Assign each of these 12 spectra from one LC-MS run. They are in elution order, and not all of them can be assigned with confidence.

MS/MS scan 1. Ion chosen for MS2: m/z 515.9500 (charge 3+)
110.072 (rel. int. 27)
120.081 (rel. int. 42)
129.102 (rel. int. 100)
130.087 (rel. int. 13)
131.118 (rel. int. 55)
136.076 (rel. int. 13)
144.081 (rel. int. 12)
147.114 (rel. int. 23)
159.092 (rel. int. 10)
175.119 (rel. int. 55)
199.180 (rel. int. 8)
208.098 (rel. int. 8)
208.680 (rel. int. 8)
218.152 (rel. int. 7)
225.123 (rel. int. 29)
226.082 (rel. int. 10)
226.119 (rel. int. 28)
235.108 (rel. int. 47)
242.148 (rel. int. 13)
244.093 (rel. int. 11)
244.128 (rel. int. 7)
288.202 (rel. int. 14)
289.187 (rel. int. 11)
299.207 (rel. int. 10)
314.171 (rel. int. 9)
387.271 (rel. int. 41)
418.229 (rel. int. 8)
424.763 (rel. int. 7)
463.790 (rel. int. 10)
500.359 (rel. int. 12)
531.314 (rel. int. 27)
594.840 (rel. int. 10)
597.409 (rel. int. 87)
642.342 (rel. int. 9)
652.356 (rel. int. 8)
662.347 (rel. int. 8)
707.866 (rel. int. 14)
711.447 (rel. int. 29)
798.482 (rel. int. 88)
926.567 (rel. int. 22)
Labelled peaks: 175.119 is y1; 288.202 is y2; 387.271 is y3; 500.359 is y4; 597.409 is y5; 299.207 is y5(2+); 711.447 is y6; 798.482 is y7; 926.567 is y8; 463.790 is y8(2+); 594.840 is y10(2+); 652.356 is y11(2+); 242.148 is b2; 707.866 is y12-NH3(2+); 225.123 is b2-NH3; 244.093 is QD internal; 244.128 is DK internal; 120.081 is immonium F
Peptide matches: {"LQDFDKSNPIVLR as its M+1 isotope": 0.99}
Mods: none
Molecular formula: C69H113N19O21
Calculated mass: 1543.8358 Da
From protein: Glutamate carboxypeptidase 2 (FOLH1, Q04609)
Residues: 650-662
Observed mass: 1544.828 Da (M+1 peak)
Order not shown by the fragments: L1-Q2, F4-D5

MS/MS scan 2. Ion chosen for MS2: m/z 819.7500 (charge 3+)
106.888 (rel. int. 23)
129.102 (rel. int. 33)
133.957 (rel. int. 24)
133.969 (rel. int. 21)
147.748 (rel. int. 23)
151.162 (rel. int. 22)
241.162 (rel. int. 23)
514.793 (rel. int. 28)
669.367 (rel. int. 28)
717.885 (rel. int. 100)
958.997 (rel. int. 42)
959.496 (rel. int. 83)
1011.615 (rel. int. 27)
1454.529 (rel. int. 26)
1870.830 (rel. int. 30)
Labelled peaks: 514.793 is y9(2+); 669.367 is y12(2+); 717.885 is y13(2+); 958.997 is y17(2+); 959.496 is y17(2+) iso1
Peptide matches: {"QADPQPQAWPPPDSPVRVDTVR as its M+1 isotope": 0.55}
Observed mass: 2456.228 Da (M+1 peak)

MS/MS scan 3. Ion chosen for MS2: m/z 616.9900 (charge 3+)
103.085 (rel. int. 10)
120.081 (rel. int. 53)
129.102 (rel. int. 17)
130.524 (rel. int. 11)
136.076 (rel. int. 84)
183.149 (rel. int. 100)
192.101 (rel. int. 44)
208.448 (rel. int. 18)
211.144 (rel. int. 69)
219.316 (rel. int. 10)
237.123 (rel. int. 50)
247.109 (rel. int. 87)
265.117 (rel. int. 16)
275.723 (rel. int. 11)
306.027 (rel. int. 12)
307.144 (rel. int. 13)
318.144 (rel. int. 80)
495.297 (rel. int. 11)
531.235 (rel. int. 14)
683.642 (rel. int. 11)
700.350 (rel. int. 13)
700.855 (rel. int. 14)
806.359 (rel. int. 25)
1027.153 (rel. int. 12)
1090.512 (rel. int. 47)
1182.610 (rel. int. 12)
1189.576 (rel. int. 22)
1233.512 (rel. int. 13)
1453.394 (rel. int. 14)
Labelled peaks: 307.144 is y2; 531.235 is y4; 806.359 is y6; 1090.512 is y9; 1189.576 is y10; 265.117 is b2; 129.102 is y1-H2O; 247.109 is b2-H2O; 318.144 is b3-H2O; 237.123 is a2; 183.149 is IP-CO internal; 211.144 is IP internal; 120.081 is immonium F; 136.076 is immonium Y
Peptide matches: {"YTAIPIVGQVFQSHC[Carbamidomethyl]K as its M+1 isotope": 0.90}
Mods: carbamidomethylation on C15
Molecular formula: C84H130N22O23S
Calculated mass: 1846.9400 Da
From protein: Microsomal triglyceride transfer protein large subunit (MTTP, P55157)
Residues: 284-299
Observed mass: 1847.948 Da (M+1 peak)
Order not shown by the fragments: Y1-T2, A3-I6, G8-V10, F11-Q12, S13-H14, C15-K16

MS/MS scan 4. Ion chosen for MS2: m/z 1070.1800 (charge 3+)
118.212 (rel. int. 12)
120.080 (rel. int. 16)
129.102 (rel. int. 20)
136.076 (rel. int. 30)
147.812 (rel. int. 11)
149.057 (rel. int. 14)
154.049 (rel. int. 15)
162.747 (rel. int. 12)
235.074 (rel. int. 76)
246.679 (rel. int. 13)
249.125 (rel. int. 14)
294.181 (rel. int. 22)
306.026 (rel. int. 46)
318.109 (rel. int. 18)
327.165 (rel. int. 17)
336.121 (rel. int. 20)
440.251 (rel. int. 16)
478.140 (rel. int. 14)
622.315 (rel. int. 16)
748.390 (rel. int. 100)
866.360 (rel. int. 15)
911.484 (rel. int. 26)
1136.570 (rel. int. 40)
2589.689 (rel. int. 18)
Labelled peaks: 294.181 is y2; 748.390 is y6; 1136.570 is y21(2+); 235.074 is b2; 336.121 is b3; 129.102 is y1-H2O; 318.109 is b3-H2O; 478.140 is b4-H2O; 327.165 is PATG internal; 440.251 is PATGI internal; 120.080 is immonium F
Peptide matches: {"SM[Oxidation]TC[Carbamidomethyl]PATGIPEDMLTHIGSVASSVPLEDFK as its M+2 isotope": 0.60}
Observed mass: 3207.518 Da (M+2 peak)

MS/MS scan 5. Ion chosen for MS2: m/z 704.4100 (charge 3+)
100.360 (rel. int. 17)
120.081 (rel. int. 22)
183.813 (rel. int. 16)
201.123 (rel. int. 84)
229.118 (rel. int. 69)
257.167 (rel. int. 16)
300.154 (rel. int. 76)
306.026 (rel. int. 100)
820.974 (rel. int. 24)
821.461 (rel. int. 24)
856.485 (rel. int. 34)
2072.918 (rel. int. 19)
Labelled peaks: 820.974 is y15(2+); 856.485 is y16(2+); 229.118 is b2; 300.154 is b3; 201.123 is a2
Peptide matches: {"DLAVAGPEMQVKLLQSLGLK as its M+1 isotope": 0.60}
Observed mass: 2110.208 Da (M+1 peak)

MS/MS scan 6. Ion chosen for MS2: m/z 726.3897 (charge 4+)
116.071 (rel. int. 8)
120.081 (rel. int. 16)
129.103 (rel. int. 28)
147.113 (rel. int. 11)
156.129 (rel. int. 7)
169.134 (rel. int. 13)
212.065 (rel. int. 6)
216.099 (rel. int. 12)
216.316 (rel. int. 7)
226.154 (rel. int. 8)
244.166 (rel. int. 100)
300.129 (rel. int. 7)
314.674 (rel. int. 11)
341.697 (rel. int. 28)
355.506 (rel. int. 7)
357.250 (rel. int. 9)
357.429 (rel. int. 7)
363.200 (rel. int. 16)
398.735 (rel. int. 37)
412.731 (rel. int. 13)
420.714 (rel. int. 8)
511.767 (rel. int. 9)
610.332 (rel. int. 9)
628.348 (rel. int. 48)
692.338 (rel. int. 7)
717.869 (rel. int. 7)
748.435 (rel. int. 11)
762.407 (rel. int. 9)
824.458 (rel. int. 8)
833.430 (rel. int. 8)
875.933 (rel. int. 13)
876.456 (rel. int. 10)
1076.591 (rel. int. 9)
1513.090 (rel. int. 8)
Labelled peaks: 147.113 is y1; 244.166 is y2; 357.250 is y3; 762.407 is b14(2+); 129.103 is y1-H2O; 226.154 is y2-H2O
Peptide matches: {"LWLNISPGKDVNADTILHYHQELPK as its M+1 isotope": 0.50}
Observed mass: 2901.530 Da (M+1 peak)

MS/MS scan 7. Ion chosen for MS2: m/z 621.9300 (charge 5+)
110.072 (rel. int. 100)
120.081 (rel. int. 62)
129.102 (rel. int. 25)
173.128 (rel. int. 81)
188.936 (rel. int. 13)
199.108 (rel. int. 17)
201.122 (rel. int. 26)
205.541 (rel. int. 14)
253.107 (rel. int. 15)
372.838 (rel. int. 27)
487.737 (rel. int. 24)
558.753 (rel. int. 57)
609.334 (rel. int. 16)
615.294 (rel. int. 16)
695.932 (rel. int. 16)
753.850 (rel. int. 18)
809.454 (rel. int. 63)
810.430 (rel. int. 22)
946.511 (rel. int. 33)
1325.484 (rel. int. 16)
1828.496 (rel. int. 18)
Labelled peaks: 609.334 is y5; 809.454 is y7; 946.511 is y8; 201.122 is b2; 615.294 is b6; 173.128 is a2; 110.072 is immonium H; 120.081 is immonium F
Peptide matches: {"LSPETSLHEAHNLFELLNLHSLFVTSR as its M+1 isotope": 0.45, "LSPETSLHEAHN[Deamidated]LFELLNLHSLFVTSR": 0.05, "LSPETSLHEAHNLFELLN[Deamidated]LHSLFVTSR": 0.05}
Observed mass: 3104.614 Da (M+1 peak)

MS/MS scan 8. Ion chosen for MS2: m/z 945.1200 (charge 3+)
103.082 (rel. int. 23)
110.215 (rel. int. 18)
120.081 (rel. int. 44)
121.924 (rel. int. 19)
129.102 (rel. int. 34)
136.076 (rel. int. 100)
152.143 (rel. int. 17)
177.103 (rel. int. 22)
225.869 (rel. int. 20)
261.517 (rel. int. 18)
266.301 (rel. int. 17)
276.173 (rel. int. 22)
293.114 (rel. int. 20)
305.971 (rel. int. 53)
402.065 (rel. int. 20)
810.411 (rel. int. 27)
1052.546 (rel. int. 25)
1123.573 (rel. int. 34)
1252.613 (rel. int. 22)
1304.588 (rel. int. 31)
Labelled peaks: 810.411 is y6; 1052.546 is y8; 1123.573 is y9; 1252.613 is y10; 1304.588 is b13; 129.102 is y1-H2O; 177.103 is a2; 293.114 is YE internal; 120.081 is immonium F; 136.076 is immonium Y
Peptide matches: {"GFLDALDHAGYSGLYEAIESWDFKK as its M+1 isotope": 0.60}
Observed mass: 2832.338 Da (M+1 peak)

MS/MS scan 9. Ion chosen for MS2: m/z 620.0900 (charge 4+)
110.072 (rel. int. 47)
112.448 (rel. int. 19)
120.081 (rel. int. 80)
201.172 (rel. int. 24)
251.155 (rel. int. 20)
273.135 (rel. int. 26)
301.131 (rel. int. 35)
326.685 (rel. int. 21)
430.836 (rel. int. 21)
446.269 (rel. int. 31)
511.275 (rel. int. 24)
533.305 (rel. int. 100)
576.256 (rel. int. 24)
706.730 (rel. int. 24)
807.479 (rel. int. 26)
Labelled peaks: 446.269 is y4; 533.305 is y5; 807.479 is y14(2+); 301.131 is b2; 576.256 is b4; 273.135 is a2; 110.072 is immonium H; 120.081 is immonium F
Peptide matches: {"HYQFASGAFLHIKETVLSALSR as its M+2 isotope": 0.60}
Observed mass: 2476.331 Da (M+2 peak)

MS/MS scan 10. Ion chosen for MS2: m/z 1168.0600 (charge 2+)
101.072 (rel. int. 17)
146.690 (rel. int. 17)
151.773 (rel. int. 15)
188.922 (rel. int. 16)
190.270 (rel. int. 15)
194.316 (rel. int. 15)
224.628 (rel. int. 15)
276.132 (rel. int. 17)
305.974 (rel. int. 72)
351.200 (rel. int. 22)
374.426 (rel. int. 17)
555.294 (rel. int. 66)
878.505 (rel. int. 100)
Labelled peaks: 351.200 is y3; 555.294 is y5; 878.505 is y8; 276.132 is FQ internal; 101.072 is immonium Q
Peptide matches: {"VFQC[Carbamidomethyl]LC[Carbamidomethyl]EDQLYPLIGFFGK as its M+1 isotope": 0.25, "VFQC[Carbamidomethyl]LC[Carbamidomethyl]EDQ[Deamidated]LYPLIGFFGK": 0.20, "VFQ[Deamidated]C[Carbamidomethyl]LC[Carbamidomethyl]EDQLYPLIGFFGK": 0.15}
Observed mass: 2334.105 Da (M+1 peak)

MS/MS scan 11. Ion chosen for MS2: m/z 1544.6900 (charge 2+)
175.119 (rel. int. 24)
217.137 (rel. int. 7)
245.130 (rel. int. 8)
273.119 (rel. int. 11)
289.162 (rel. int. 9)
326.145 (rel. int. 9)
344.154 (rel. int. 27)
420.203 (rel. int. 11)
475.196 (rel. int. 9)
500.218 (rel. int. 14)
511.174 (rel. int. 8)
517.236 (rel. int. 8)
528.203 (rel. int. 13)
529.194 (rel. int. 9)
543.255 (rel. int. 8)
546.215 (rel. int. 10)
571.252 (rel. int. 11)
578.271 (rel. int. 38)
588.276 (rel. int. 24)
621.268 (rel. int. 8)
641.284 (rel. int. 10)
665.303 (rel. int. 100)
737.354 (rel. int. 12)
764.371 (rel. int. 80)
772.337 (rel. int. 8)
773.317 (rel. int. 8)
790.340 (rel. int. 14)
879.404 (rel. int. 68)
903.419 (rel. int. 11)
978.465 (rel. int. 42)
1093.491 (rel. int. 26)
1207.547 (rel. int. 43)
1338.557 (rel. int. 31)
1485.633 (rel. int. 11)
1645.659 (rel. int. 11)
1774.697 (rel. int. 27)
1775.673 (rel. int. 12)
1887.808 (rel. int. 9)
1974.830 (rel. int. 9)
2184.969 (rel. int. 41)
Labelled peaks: 175.119 is y1; 289.162 is y2; 420.203 is y3; 578.271 is y5; 665.303 is y6; 764.371 is y7; 879.404 is y8; 978.465 is y9; 1093.491 is y10; 1207.547 is y11; 1338.557 is y12; 1485.633 is y13; 1645.659 is y14; 1774.697 is y15; 1887.808 is y16; 1974.830 is y17; 2184.969 is y19; 245.130 is b2; 517.236 is b5; 588.276 is b6; 790.340 is b8; 903.419 is b9; 500.218 is b5-NH3; 571.252 is b6-NH3; 772.337 is b8-H2O; 773.317 is b8-NH3; 217.137 is a2; 273.119 is SAN internal; 344.154 is SANA internal
Peptide matches: {"LMSANASDLPLSIEC[Carbamidomethyl]FMNDVDVSGTMNR as its M+1 isotope": 0.99}
Mods: carbamidomethylation on C15
Molecular formula: C127H207N35O46S4
Calculated mass: 3086.3817 Da
From protein: Heat shock 70 kDa protein 4 (HSPA4, P34932)
Residues: 276-303
Observed mass: 3087.365 Da (M+1 peak)
Order not shown by the fragments: L1-M2, S3-N5, S7-D8, P10-L11, G24-T25

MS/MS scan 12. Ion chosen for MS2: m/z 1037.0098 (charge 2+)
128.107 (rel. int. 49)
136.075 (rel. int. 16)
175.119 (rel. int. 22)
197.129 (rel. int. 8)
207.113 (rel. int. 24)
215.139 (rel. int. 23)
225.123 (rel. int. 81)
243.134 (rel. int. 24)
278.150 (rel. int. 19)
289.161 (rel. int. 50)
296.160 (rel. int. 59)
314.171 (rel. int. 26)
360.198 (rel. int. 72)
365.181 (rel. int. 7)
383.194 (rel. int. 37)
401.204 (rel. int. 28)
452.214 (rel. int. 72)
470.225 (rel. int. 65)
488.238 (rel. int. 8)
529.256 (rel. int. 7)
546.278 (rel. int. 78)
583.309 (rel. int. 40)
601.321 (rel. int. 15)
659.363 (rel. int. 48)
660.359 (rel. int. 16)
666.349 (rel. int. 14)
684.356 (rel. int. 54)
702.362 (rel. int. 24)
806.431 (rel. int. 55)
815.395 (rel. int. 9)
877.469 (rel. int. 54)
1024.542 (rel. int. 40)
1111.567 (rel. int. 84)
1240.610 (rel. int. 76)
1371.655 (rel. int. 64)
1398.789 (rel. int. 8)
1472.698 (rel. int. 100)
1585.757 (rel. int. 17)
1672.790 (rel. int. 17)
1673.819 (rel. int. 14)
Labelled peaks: 175.119 is y1; 289.161 is y3; 360.198 is y4; 546.278 is y5; 659.363 is y6; 806.431 is y7; 877.469 is y8; 1024.542 is y9; 1111.567 is y10; 1240.610 is y11; 1371.655 is y12; 1472.698 is y13; 243.134 is b2; 314.171 is b3; 401.204 is b4; 488.238 is b5; 601.321 is b6; 702.362 is b7; 529.256 is y5-NH3; 225.123 is b2-H2O; 296.160 is b3-H2O; 383.194 is b4-H2O; 470.225 is b5-H2O; 583.309 is b6-H2O; 684.356 is b7-H2O; 815.395 is b8-H2O; 128.107 is a1; 215.139 is a2
Peptide matches: {"[Acetyl]-LSASSLTMESFAFLWAGGR": 0.90}
Mods: acetylation on the N-terminus
Molecular formula: C94H141N23O28S
Calculated mass: 2072.0037 Da
From protein: Heterogeneous nuclear ribonucleoprotein U (HNRNPU, Q00839)
Residues: 306-324
Observed mass: 2072.005 Da
Order not shown by the fragments: L1-S2

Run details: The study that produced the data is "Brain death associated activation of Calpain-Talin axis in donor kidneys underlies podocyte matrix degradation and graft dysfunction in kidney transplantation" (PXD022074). The origin of the sample is Homo sapiens. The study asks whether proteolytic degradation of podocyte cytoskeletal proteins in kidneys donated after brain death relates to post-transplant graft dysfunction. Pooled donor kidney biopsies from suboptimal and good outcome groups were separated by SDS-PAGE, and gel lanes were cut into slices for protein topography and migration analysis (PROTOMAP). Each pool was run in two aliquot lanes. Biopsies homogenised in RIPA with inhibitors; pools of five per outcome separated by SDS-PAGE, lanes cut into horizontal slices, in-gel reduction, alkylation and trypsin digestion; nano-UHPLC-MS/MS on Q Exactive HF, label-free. Experimental condition: run type: fraction series; material: kidney cortex biopsy, pooled; fraction: gel slice 07. Proteolysis was carried out with trypsin. The measurements were made on Q Exactive HF.